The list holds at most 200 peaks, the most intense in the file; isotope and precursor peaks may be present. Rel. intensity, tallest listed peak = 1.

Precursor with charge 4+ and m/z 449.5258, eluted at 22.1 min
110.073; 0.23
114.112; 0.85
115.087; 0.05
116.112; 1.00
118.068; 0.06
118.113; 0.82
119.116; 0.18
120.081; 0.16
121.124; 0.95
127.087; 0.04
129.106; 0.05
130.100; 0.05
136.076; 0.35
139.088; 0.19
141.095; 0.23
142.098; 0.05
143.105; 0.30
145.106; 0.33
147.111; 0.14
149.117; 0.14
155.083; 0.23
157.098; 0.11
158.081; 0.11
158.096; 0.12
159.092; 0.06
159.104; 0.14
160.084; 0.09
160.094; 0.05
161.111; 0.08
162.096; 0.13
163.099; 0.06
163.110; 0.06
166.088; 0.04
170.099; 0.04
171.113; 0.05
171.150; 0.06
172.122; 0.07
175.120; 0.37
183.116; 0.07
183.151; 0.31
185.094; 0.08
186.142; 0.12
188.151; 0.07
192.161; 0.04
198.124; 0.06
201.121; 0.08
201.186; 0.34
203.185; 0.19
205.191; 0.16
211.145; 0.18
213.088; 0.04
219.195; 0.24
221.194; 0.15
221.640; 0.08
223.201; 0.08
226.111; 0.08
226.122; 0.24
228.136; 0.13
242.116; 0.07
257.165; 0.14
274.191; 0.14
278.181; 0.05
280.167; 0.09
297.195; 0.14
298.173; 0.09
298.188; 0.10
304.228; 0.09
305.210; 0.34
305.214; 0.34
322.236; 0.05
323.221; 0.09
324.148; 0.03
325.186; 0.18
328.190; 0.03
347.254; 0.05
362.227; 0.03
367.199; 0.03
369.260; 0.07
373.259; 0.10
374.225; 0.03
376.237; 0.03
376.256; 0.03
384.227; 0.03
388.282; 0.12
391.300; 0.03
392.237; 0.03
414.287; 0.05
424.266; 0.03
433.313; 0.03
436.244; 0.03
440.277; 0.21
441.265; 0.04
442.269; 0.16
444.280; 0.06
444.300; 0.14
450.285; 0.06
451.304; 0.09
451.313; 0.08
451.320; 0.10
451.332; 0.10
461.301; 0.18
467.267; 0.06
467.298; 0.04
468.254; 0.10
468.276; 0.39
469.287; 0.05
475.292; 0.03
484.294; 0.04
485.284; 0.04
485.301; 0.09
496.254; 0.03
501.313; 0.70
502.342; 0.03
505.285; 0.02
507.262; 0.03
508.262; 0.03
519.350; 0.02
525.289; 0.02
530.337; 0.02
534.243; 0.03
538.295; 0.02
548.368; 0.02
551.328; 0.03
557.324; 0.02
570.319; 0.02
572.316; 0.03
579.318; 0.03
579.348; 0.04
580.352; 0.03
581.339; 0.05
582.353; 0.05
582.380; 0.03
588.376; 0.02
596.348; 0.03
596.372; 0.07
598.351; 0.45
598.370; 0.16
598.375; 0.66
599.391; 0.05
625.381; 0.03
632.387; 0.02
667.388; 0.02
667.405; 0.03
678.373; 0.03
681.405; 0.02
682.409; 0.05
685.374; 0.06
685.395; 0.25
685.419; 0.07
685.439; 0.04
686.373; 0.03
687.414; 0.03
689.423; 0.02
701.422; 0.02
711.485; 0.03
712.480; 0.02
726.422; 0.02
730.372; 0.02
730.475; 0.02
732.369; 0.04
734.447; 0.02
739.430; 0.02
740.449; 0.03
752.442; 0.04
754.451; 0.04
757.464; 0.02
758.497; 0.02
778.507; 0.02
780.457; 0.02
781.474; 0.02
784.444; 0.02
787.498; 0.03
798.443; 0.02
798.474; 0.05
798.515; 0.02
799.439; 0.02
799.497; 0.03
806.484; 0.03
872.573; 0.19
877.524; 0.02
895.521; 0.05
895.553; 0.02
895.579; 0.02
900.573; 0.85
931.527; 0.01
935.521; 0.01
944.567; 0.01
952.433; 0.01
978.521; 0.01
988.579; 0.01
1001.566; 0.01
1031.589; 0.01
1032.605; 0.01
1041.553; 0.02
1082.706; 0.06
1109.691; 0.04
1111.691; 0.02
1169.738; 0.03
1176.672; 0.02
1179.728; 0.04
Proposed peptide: (+304.21)-YK(+304.21)PLSPGAVVR, 90%
Modified residues: an iTRAQ 8-plex tag on the N-terminus and an iTRAQ 8-plex tag on K2 | Elemental formula: C69[13C]14H139N21[15N]2O20 | Monoisotopic mass: 1794.0977 Da | Bond coverage: 10 of 10 | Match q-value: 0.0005 | Source protein: LRAT domain-containing protein (LRATD2, A0ABI7YXU9) | Position in protein: 177-187 | Neutral mass: 1794.074 Da
Explained peaks: 175.120 y1, 274.191 y2, 373.259 y3, 444.300 y4, 501.313 y5, 598.370 y6, 685.395 y7, 798.474 y8, 895.521 y9, 468.276 b1, 900.573 b2, 158.096 y1-17, 257.165 y2-17, 484.294 y5-17, 581.339 y6-17, 667.388 y7-18, 877.524 y9-18, 1179.728 b5-18, 667.405 b7-18(2+), 440.277 a1, 872.573 a2, 228.136 int GAV, 242.116 int SPG, 325.186 int PGAV, 730.475 int K(+304.21)PLS, 136.076 Y immonium, 305.214 cleaved tag, 114.112 reporter ion, 116.112 reporter ion, 118.113 reporter ion, 119.116 reporter ion

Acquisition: The biological material was derived from Felis catus. Experimental condition: time: 7 days post-infection. Proteolytic enzyme: trypsin. Measurements were performed with TripleTOF 5600 as the instrument.